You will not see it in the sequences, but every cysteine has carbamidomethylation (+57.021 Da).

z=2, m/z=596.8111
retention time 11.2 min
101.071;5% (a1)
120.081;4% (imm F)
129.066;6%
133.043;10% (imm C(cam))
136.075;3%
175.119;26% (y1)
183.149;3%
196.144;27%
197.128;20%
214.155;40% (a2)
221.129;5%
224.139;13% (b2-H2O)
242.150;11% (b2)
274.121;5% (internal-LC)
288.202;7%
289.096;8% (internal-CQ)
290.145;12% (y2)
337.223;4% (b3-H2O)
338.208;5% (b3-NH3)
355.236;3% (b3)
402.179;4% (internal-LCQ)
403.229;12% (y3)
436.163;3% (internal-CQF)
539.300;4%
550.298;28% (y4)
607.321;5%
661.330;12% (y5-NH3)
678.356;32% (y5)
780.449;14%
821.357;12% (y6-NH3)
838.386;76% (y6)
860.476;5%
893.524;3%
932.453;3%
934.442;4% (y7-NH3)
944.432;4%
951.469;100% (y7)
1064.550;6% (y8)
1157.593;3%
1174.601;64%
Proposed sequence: QILCQFIDR, 0.99
PTMs: only the fixed ones
Chemical formula: C52H85N15O15S
Calculated monoisotopic mass: 1191.6070 Da
Mass error: +0.5 ppm
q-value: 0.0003
Observed mass: 1191.608 Da

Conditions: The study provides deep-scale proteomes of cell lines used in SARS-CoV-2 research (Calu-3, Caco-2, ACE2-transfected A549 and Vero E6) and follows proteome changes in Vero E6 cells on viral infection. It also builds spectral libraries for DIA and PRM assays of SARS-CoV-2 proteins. Digested with trypsin. Recorded on Orbitrap Fusion Lumos.